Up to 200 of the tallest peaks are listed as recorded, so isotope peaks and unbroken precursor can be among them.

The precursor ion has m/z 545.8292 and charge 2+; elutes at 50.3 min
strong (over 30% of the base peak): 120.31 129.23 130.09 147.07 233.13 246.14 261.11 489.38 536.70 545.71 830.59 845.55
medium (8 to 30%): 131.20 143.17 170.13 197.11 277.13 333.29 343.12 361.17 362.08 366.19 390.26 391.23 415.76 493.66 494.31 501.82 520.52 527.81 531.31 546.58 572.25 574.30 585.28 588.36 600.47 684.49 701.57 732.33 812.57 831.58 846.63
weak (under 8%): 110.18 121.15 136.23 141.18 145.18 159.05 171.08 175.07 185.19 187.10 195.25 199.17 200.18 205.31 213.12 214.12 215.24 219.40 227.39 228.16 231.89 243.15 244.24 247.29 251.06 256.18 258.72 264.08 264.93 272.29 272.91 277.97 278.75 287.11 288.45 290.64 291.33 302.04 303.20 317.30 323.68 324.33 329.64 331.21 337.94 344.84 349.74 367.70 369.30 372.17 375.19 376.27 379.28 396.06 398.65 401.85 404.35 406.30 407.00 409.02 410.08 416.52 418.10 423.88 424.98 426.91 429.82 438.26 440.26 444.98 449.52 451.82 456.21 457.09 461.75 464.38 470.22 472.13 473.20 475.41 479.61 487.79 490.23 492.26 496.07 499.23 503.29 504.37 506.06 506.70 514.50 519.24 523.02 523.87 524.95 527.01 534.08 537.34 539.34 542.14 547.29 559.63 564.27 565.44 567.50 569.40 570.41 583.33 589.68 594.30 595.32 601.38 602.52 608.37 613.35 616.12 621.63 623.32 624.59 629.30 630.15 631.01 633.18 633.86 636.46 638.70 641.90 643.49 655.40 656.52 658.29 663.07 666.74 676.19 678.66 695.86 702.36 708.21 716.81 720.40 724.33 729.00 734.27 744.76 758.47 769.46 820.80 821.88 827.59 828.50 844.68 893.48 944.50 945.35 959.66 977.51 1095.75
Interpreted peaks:
- y1 +K, 147.07
- y2 +V, 246.14
- y3 +D, 361.17
- y4 +K, 489.38
- y5 +V, 588.36
- y6 +L, 701.57
- y7 +E, 830.59
- y7^2, 415.76
- y8 +F, 977.51
- b2 +LF, 261.11
- b3 +E, 390.26
- b4 +L, 503.29
- b7 +VKD, 845.55
- b8 +V, 944.50
- y1-H2O, 129.23
- y1-NH3, 130.09
- y2-H2O, 228.16
- y6-NH3, 684.49
- y7-H2O, 812.57
- b2-H2O, 243.15
- b3-H2O, 372.17
- a2, 233.13
- precursor-H2O^2, 536.70
- F immonium, 120.31
- y4 M+1, 490.23
- y7 M+1, 831.58
- b7 M+1, 846.63
- b8 M+1, 945.35
Interpretation: LFELVKDVK, probability 99%
Precursor mass error: +0.4 ppm
Share of listed intensity explained: 44%
Observed mass: 1089.644 Da
Order not fixed by the main ion series: none

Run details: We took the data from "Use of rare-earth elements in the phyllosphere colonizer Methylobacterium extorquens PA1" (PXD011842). The sample analysed here came from Methylorubrum extorquens PA1. Experimental condition: strain: PA1; material: bacterial cells; setting: in planta (Arabidopsis thaliana phyllosphere). The protease here was trypsin. Setup: Orbitrap Fusion, HCD. Fragment masses are of low resolution, good to about 0.5 m/z.